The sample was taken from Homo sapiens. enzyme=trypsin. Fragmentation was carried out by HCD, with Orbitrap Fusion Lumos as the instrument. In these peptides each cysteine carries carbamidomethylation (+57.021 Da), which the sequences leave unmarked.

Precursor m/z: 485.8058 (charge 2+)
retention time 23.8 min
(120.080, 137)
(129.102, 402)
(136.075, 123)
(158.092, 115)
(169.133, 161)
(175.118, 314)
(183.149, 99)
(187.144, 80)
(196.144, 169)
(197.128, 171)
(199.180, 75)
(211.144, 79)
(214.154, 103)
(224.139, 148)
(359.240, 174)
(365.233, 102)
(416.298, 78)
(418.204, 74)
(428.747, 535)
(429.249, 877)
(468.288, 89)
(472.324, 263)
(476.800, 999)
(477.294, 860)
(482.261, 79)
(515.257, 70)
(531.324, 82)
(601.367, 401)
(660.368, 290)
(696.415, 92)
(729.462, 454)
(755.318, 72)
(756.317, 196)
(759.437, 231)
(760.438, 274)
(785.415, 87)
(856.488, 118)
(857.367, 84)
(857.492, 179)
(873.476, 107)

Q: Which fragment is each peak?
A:
- 175.118: y1 +R
- 359.240: y3 +LA
- 472.324: y4 +I
- 601.367: y5 +E
- 729.462: y6 +K
- 365.233: y6²⁺
- 158.092: y1-NH3
- 224.139: b2-H2O
- 482.261: b4-NH3
- 214.154: a2
- 476.800: p-H2O²⁺
- 477.294: p-NH3²⁺

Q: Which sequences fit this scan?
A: QLKEILAR
Match probability: 99%
Alternative assignments: nothing close

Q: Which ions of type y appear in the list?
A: y1, y3, y4, y5 and y6.

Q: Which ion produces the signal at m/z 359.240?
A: The peak at m/z 359.240 is the ion y3, which here means the last 3 residues (LAR), charge 1+.